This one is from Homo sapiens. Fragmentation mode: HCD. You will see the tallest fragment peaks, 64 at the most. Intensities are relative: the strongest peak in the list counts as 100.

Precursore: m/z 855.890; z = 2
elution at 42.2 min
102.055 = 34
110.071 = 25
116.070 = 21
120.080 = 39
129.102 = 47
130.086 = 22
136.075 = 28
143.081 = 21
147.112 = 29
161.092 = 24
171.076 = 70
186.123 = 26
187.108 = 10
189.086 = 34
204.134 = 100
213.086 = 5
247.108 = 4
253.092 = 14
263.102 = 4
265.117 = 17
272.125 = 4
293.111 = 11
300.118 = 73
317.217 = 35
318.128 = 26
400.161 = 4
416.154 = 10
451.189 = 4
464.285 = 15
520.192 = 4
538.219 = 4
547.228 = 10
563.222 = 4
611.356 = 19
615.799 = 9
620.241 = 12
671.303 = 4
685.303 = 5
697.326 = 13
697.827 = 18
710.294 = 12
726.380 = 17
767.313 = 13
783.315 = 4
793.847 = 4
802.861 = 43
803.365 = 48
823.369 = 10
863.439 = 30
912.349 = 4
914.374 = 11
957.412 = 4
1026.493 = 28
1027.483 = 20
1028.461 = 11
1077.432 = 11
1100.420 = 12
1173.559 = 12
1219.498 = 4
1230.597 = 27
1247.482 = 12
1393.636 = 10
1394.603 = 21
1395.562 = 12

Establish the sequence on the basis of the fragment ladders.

In neutral form, the 2+ precursor at m/z 855.890 has a mass of 1709.765 Da.

Reading the y ions from the C-terminus, with water plus a proton (19.018) as the start:
y1 147.112: +128.094 = K
y2 204.134: +57.022 = G
y3 317.217: +113.083 = L/I
y4 464.285: +147.068 = F
y5 611.356: +147.071 = F
y6 726.380: +115.024 = D
y7 863.439: +137.059 = H
y8 1026.493: +163.054 = Y
y9 1173.559: +147.066 = F
y10 1230.597: +57.038 = G
The whole peptide (MH+) lies 480.18 above the last y ion, matching unidentified residues

Start at 1.007 (a proton) and follow the b series from the N-terminus:
b2 189.086: +188.079 = a gap that may be G + M, or S + T (this step gives no order)
b3 318.128: +129.042 = E
b5 538.219: +220.091 = a gap that may be G + Y (this step gives no order)
b 1100.420: +562.201 = unidentified residues
b 1247.482: +147.062 = F

Joining the ladders at b 318.128 and y 1230.597: 163.06 = Y

That gives [188.079 Da]EYGFYHDFFLGK; these steps do not settle the rest. Read L as L or I.

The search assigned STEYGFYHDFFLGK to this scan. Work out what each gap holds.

Gap 188.079 -> ST (188.080)
Peptide mass: 1709.773 Da (calculated).

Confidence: very high
Assigned peaks:
147.112: y1
204.134: y2
317.217: y3
464.285: y4
611.356: y5
726.380: y6
863.439: y7
1026.493: y8
1173.559: y9
1230.597: y10
615.799: y10 2+
1393.636: y11
697.326: y11 2+
189.086: b2
318.128: b3
538.219: b5
1100.420: b9
1247.482: b10
129.102: y1-H2O
130.086: y1-NH3
186.123: y2-H2O
187.108: y2-NH3
803.365: y13-H2O 2+
171.076: b2-H2O
300.118: b3-H2O
161.092: a2
1219.498: a10
253.092: int. HD
263.102: int. DF
265.117: int. EY-CO
293.111: int. EY
400.161: int. HDF
416.154: int. YHD
547.228: int. HDFF
563.222: int. FYHD
102.055: imm E
110.071: imm H
120.080: imm F
136.075: imm Y
697.827: y11 2+ 13C